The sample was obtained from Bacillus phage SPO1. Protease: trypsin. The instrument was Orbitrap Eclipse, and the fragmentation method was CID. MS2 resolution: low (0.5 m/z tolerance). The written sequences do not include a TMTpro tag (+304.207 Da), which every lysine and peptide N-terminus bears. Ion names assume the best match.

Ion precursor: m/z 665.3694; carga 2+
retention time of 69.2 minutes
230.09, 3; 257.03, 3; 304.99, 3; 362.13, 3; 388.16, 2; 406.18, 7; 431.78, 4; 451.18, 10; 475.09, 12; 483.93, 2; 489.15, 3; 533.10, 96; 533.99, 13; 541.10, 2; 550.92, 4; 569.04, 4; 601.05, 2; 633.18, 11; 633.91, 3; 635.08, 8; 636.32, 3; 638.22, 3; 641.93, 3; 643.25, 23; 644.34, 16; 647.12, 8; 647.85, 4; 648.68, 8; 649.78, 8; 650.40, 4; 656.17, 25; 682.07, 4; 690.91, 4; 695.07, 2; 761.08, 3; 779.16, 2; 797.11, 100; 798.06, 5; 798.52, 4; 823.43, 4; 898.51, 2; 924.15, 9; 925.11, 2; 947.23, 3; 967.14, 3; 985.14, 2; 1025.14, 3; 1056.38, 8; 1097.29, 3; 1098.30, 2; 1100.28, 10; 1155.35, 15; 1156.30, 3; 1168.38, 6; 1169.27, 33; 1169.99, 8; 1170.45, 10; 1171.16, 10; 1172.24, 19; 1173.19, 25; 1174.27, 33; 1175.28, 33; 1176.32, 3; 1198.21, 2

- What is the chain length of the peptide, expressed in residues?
  The peptide is 9 residues long.

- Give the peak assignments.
  257.03 y2-17 | 406.18 b1 | 533.10 y5 | 533.99 y5 isotope | 541.10 a2 | 569.04 b2 | 656.17 precursor-18^2 | 682.07 b3 | 761.08 y7 | 779.16 b4-18 | 797.11 b4 | 798.06 b4 isotope | 924.15 y8 | 925.11 y8 isotope | 1056.38 b7 | 1155.35 b8 | 1156.30 b8 isotope

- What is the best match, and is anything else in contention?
  TYLDTSAVR
Confidence: 0.99

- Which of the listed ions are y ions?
  y5, y7 and y8.